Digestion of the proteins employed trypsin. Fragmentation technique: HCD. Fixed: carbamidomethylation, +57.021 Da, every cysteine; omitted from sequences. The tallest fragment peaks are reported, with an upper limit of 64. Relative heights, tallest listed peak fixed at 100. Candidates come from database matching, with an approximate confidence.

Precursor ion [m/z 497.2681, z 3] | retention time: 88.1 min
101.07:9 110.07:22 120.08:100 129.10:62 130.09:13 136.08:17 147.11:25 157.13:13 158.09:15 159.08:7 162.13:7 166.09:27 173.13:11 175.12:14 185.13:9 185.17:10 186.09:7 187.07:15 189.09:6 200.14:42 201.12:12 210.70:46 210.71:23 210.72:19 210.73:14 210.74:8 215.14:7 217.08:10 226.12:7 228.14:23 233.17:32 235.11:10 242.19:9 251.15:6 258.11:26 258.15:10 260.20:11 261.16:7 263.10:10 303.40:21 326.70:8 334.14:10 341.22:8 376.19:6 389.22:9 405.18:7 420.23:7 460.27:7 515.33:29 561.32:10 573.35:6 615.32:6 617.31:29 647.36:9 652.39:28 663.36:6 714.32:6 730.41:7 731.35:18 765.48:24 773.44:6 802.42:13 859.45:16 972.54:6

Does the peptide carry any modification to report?
No, nothing to report.

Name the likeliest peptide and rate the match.
IFDAALKNPMNQK
Match confidence: near certain, 99%

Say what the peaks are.
101.07 = immonium Q, 120.08 = immonium F, 129.10 = y1-H2O, 130.09 = y1-NH3, 147.11 = y1, 233.17 = a2, 258.11 = internal DAA, 258.15 = y2-NH3, 261.16 = b2, 334.14 = internal FDA, 376.19 = b3, 389.22 = y3, 405.18 = internal FDAA, 615.32 = y11++, 617.31 = y5, 714.32 = y6-NH3, 731.35 = y6, 859.45 = y7, 972.54 = y8

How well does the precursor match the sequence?
Using the theoretical m/z of 497.2659, one obtains an error of +4.4 ppm.